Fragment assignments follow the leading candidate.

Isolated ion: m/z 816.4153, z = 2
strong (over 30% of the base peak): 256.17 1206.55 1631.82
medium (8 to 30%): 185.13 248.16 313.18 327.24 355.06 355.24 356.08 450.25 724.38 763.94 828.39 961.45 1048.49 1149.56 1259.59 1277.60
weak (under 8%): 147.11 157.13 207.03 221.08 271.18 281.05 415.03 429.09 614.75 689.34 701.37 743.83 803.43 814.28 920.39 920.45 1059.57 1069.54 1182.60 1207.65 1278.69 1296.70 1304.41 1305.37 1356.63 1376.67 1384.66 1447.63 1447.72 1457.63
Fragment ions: 1631.82 prec, 1206.55 y11, 256.17 b3, 248.16 y2, 355.24 b4, 1048.49 y9, 1259.59 y12-18, 1277.60 y12, 185.13 b2, 450.25 y4, 961.45 y8, 1182.60 b12, 1376.67 y13, 1447.72 y14, 147.11 y1, 1384.66 b14
Best candidate: LAAVAGTSTC[Carbamidomethyl]HIAMTK [90%]; alternatively LAAVAGTSTC[Carbamidomethyl]HLAMTK [10%]
Modifications: carbamidomethylation on C10; Molecular formula: C68H118N20O22S2; Monoisotopic mass: 1630.8171 Da; Explained intensity: 57%; Cleavages seen: 9 of 15; Neutral mass: 1630.816 Da; Order taken from the database: L1-A2, G6-T7, T9-I12, A13-M14

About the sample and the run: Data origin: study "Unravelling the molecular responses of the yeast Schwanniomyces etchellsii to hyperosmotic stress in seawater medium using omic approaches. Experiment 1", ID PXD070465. Sample details: organism: Schwanniomyces etchellsii; strain: CECT 11406; material: yeast cells. Peptides were generated by digestion with trypsin. Instrument | TripleTOF 6600+.